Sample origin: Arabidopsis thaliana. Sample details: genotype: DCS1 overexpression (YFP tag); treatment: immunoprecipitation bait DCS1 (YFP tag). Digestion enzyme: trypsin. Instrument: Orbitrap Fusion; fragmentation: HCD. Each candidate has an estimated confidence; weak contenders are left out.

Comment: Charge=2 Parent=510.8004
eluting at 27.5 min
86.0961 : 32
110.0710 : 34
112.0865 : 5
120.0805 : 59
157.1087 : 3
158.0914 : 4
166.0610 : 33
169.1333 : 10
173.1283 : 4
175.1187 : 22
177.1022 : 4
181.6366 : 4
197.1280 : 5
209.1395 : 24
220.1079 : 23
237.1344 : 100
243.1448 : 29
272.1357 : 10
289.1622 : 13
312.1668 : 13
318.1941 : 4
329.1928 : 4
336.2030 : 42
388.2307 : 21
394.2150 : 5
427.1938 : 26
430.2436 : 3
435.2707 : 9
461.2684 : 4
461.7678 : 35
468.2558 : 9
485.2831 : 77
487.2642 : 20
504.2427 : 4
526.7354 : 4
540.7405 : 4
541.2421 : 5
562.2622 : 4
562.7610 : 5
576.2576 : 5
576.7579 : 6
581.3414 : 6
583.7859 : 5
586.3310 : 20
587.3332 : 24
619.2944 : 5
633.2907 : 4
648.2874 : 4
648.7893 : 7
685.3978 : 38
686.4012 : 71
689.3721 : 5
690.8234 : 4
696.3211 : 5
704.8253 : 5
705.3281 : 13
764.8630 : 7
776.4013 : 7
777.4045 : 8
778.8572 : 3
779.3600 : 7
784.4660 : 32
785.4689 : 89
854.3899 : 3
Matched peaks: 175.1187: y1 +R; 329.1928: y3 +PG; 430.2436: y4 +T; 487.2642: y5 +G; 586.3310: y6 +V; 685.3978: y7 +V; 784.4660: y8 +V; 461.2684: y9++ +H; 237.1344: b2 +VH; 336.2030: b3 +V; 435.2707: b4 +V; 157.1087: y1-H2O; 158.0914: y1-NH3; 312.1668: y3-NH3; 318.1941: b3-H2O; 209.1395: a2; 110.0710: imm(H); 112.0865: imm(R-NH3)
Potential peptides: {"VHVVVGTPGR": "99%"}
Mods: none | Monoisotopic mass: 1019.5876 Da | Intensity explained: 35% | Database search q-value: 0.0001